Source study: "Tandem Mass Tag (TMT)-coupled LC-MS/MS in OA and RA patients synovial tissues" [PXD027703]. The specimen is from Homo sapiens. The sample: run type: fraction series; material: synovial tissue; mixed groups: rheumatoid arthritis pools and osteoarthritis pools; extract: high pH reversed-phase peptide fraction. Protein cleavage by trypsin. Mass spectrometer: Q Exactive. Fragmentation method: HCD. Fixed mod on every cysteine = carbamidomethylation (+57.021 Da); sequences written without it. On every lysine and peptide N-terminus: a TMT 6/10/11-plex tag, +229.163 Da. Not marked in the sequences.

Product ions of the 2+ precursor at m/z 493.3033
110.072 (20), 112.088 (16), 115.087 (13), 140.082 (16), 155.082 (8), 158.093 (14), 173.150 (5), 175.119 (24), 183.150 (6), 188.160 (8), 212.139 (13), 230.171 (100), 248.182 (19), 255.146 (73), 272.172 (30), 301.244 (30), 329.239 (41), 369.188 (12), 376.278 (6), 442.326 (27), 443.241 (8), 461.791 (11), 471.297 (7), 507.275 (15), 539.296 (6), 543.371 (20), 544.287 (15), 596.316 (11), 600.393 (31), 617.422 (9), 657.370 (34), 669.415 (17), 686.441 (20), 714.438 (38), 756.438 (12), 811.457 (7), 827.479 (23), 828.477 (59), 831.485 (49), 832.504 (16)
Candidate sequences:
1) VLTGNPR (0.99)
Modifications: only the fixed ones; Monoisotopic mass: 984.5919 Da; Precursor error: +0.1 ppm; Explained intensity: 60%; Backbone bonds with an ion: 6 of 6; Protein: Pigment epithelium-derived factor (SERPINF1, P36955); Location: 168-174; Protein's organism: Homo sapiens; Precursor neutral mass: 984.592 Da
Annotation: y1 175.119 | y2 272.172 | y4 443.241 | y5 544.287 | y6 657.370 | b1 329.239 | b2 442.326 | b3 543.371 | b4 600.393 | b5 714.438 | y1-NH3 158.093 | y2-NH3 255.146 | y3-NH3 369.188 | a1 301.244 | a5 686.441 | Imm-R-NH3 112.088 | intact tag 230.171